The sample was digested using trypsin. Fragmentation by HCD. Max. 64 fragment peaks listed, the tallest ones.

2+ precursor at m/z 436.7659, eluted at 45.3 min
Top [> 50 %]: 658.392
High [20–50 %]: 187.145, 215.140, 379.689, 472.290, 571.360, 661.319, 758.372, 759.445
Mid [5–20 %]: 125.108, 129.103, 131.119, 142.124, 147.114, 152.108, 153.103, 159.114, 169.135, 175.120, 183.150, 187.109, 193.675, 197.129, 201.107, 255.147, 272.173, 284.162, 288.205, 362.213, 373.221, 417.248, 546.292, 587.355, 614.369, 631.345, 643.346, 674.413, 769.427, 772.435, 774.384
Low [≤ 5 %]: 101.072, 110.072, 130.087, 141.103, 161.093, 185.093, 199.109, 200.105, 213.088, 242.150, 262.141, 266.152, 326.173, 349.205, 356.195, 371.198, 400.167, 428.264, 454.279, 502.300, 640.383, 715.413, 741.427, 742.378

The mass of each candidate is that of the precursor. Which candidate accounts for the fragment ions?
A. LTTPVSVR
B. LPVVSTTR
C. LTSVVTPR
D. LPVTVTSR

C
b and y ions with a match: 4 for A, 2 for B, 8 for C and 2 for D.

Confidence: 0.99
Annotated peaks:
159.114 → SV-CO internal
175.120 → y1
187.109 → SV internal
187.145 → a2
197.129 → b2-H2O
199.109 → TP internal
215.140 → b2
255.147 → y2-NH3
272.173 → y2
284.162 → b3-H2O
356.195 → y3-NH3
373.221 → y3
454.279 → y4-H2O
472.290 → y4
571.360 → y5
640.383 → y6-H2O
658.392 → y6
741.427 → y7-H2O
759.445 → y7